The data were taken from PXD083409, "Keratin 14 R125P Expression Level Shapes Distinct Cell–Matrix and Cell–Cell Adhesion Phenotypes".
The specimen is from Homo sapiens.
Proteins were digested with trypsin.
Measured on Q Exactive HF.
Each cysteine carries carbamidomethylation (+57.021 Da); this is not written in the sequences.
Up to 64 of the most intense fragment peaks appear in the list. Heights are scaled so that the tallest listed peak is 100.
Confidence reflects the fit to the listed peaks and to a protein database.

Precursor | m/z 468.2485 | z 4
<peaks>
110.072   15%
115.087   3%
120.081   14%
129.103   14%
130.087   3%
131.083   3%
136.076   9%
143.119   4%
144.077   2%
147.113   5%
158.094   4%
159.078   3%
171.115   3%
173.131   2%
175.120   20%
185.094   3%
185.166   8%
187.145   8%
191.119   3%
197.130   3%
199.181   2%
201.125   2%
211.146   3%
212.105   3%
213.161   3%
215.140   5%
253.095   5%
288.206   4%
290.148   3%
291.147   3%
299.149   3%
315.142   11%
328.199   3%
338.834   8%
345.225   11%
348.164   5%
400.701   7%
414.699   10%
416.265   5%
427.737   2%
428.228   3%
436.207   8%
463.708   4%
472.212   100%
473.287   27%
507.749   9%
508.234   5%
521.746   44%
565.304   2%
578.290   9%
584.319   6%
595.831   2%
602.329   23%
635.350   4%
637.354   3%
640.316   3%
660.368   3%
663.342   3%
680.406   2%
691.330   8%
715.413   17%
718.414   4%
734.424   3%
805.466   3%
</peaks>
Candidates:
* (fo)-GGRHPSAHDVILEGAGLR (fairly high, 85%)
Modified residues: formylation on the N-terminus | Molecular formula: C79H128N28O25 | Mass error: +2.3 ppm | Matched intensity: 70% | Backbone bonds with an ion: 13 of 17 | Species: Homo sapiens
Fragment matches: 175.120: y(1), 288.206: y(2), 345.225: y(3), 416.265: y(4), 473.287: y(5), 602.329: y(6), 715.413: y(7), 299.149: b(3), 436.207: b(4), 691.330: b(7), 414.699: b(8)++, 472.212: b(9)++, 315.142: b(9)+++, 521.746: b(10)++, 348.164: b(10)+++, 578.290: b(11)++, 158.094: y(1)-NH3, 328.199: y(3)-NH3, 584.319: y(6)-H2O, 660.368: y(13)-H2O++, 131.083: int(SA-CO), 143.119: int(GL-CO), 159.078: int(SA), 171.115: int(GL), 185.094: int(PS), 185.166: int(VI-CO), 213.161: int(VI), 253.095: int(HD), 110.072: immonium H